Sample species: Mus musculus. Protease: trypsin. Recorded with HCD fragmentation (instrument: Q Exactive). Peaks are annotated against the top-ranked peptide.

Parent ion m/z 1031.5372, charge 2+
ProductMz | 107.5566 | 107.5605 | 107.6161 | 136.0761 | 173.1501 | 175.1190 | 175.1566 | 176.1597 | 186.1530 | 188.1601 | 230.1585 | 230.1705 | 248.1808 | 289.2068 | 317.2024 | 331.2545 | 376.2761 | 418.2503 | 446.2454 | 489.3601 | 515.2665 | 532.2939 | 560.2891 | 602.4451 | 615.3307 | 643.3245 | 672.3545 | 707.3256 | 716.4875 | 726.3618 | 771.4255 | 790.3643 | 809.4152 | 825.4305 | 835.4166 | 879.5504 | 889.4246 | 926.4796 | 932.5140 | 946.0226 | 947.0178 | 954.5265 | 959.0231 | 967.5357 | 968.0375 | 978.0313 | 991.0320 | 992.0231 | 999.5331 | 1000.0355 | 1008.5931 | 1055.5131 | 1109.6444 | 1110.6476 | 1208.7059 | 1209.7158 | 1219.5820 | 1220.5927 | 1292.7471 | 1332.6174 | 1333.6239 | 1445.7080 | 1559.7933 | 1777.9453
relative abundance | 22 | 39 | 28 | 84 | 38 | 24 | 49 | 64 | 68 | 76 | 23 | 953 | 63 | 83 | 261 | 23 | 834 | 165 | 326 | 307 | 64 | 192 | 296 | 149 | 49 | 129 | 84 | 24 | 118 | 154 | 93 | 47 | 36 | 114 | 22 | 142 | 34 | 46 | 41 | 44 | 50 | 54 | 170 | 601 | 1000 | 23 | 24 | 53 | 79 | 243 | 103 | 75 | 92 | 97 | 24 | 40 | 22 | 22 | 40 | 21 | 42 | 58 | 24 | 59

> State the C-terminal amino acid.
Lysine, symbol K.

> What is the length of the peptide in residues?
13 residues in total.

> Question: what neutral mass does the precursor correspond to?
2061.060 Da, which is the difference m/z − 1.00728 multiplied by 2.

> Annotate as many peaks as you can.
{"y1": 376.2761, "y2": 489.3601, "y3": 602.4451, "y4": 716.4875, "y5": 879.5504, "y6": 1008.5931, "y7": 1109.6444, "y8": 1208.7059, "b1": 317.2024, "b2": 446.2454, "b3": 560.2891, "b4": 707.3256, "b4-64": 643.3245, "b5-64": 790.3643, "b6-64": 889.4246, "a1": 289.2068, "a2": 418.2503, "a3": 532.2939, "prec-64^2": 999.5331, "imm Y": 136.0761, "intact tag": 230.1705, "y7 13C": 1110.6476}

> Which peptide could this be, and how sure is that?
(tmt)-SENM(ox)M(ox)VTEYNLLK(tmt), almost certain, 99%

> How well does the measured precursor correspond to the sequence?
The calculated m/z comes out at 1031.5337, for an error of +3.4 ppm.